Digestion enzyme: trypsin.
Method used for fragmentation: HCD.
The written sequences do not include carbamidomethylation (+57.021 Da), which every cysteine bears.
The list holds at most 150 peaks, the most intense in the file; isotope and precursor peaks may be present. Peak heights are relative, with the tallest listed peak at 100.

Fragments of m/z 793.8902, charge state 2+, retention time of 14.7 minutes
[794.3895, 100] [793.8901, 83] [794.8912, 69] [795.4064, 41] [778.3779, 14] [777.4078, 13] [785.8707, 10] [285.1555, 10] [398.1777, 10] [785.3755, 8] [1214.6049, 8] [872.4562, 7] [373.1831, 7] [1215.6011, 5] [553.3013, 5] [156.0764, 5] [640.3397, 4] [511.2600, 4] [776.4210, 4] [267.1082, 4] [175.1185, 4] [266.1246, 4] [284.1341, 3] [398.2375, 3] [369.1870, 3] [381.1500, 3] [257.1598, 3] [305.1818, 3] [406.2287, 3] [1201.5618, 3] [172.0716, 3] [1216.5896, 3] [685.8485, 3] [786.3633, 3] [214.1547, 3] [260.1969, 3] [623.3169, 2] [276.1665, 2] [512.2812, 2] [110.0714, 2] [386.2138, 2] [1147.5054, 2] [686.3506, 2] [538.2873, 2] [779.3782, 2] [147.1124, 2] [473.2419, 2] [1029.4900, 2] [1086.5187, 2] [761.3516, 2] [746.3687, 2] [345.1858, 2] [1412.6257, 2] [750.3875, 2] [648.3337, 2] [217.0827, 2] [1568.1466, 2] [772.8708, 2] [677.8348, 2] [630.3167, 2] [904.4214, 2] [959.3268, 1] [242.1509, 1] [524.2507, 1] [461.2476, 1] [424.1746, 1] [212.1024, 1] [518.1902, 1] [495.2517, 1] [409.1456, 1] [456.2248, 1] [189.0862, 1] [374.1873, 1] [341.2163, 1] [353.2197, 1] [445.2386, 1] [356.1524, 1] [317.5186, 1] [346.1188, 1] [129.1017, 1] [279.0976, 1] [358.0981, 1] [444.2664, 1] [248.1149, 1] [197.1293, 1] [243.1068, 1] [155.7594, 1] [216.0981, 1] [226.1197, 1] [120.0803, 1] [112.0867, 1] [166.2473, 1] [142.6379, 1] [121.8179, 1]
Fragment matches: 794.39 (precursor^2 13C); 793.89 (precursor^2); 794.89 (precursor^2 13C2); 785.87 (precursor-NH3^2 13C); 785.38 (precursor-NH3^2); 1214.60 (y11); 373.18 (b3); 1215.60 (y11 13C); 175.12 (y1); 369.19 (y3-NH3); 1201.56 (b11); 685.85 (y12^2); 386.21 (y3); 686.35 (y12^2 13C); 473.24 (y4); 746.37 (y6); 345.19 (a3); 750.39 (y13^2); 217.08 (b2); 904.42 (y8); 456.22 (y4-NH3); 189.09 (a2); 374.19 (b3 13C); 356.15 (b3-NH3); 112.09 (imm. R-NH3)
Sequence: SERPVNSACISPNR
Conf.: 0.99
Modifications: only the fixed ones; Chemical formula: C63H107N23O23S; Explained intensity: 59%; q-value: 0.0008; Measured neutral mass: 1585.766 Da